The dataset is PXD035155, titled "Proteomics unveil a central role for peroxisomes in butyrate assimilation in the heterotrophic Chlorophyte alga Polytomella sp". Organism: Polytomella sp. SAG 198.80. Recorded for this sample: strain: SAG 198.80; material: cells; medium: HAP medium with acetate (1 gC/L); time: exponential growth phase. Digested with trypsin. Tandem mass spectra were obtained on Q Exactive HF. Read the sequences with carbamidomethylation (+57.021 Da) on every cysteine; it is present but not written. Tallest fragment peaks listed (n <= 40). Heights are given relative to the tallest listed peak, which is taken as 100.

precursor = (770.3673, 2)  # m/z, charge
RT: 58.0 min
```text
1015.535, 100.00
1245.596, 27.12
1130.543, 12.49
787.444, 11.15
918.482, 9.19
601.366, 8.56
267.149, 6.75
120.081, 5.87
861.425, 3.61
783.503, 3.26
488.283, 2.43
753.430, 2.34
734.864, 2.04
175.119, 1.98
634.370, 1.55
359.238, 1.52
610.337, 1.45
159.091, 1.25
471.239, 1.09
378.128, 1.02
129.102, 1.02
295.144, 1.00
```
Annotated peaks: {"175.119": "y1", "359.238": "y3", "488.283": "y4", "601.366": "y5", "787.444": "y6", "918.482": "y7", "1015.535": "y8", "1245.596": "y10", "295.144": "b2", "267.149": "a2", "378.128": "internal FDD", "120.081": "immonium F", "159.091": "immonium W"}
Match: FFDDPMWLELAR
How sure: 0.99
Mods: none | Formula: C73H102N16O19S | Precursor mass error: -1.8 ppm | Share of listed intensity explained: 86% | Cleavages seen: 8 of 11 | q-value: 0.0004 | Protein match: SNU114 homolog (PPAR00522_LOCUS5421, A0A7S0YGH6) | Location: 536-547 | Residues whose order the peaks leave open: L10-A11